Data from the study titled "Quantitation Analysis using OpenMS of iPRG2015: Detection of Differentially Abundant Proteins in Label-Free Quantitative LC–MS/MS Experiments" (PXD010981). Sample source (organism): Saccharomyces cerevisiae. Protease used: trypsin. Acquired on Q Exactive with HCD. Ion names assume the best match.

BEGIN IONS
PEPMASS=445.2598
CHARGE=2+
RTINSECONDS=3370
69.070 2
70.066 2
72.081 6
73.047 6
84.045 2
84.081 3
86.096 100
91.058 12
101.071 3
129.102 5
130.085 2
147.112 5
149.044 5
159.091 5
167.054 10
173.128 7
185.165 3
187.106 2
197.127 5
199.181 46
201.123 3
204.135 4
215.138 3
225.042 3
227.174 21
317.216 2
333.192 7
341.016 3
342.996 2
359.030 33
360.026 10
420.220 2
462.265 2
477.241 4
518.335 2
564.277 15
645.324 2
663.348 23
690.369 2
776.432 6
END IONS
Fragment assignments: 147.112 [y1]; 333.192 [y2]; 420.220 [y3]; 477.241 [y4]; 564.277 [y5]; 663.348 [y6]; 776.432 [y7]; 227.174 [b2]; 129.102 [y1-H2O]; 130.085 [y1-NH3]; 645.324 [y6-H2O]; 199.181 [a2]; 187.106 [int(VS)]; 72.081 [Imm-V]; 84.081 [Imm-K-NH3]; 86.096 [Imm-L/I]; 159.091 [Imm-W]
Best hit: ILVSGSWK (99%)
Modified residues: none; Formula: C42H68N10O11; Mass error: -2.1 ppm; Intensity explained: 67%; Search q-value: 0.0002; Protein: Nicotinate phosphoribosyltransferase (NPT1, P39683); Protein positions: 119-126; Measured neutral mass: 888.505 Da